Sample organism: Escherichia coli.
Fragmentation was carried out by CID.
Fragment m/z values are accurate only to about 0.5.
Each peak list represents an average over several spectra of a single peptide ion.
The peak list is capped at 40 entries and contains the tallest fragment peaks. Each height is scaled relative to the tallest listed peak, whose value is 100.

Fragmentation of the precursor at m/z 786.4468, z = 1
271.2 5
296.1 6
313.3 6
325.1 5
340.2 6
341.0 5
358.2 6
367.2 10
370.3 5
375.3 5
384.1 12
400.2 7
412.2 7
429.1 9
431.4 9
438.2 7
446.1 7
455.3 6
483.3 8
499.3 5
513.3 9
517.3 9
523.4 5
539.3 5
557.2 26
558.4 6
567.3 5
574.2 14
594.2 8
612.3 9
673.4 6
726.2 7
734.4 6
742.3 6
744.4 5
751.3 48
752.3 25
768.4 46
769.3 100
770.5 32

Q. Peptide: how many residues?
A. Peptide length = 8 residues.

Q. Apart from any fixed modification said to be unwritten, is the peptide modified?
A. No reportable modification.

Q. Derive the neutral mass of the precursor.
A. Evaluating 1 × (m/z − 1.00728) gives 785.440 Da.

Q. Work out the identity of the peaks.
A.
y5: 517.3
y6: 574.2
b7: 612.3
y4-NH3: 429.1
y6-NH3: 557.2
b7-H2O: 594.2
a5: 384.1
prec-H2O: 768.4
prec-NH3: 769.3

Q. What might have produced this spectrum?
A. LVGAAAER
Confidence: very high

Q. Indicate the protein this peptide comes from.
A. PEP-dependent dihydroxyacetone kinase, dihydroxyacetone-binding subunit DhaK (dhaK, P76015), residues 159 to 166.

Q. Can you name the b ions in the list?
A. b7.

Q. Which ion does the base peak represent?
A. Ion: prec-NH3. m/z: 769.3. Corresponds to the whole peptide after loss of ammonia.

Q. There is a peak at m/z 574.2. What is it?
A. Peak m/z 574.2 -> y6: the last 6 residues (GAAAER), charge 1+.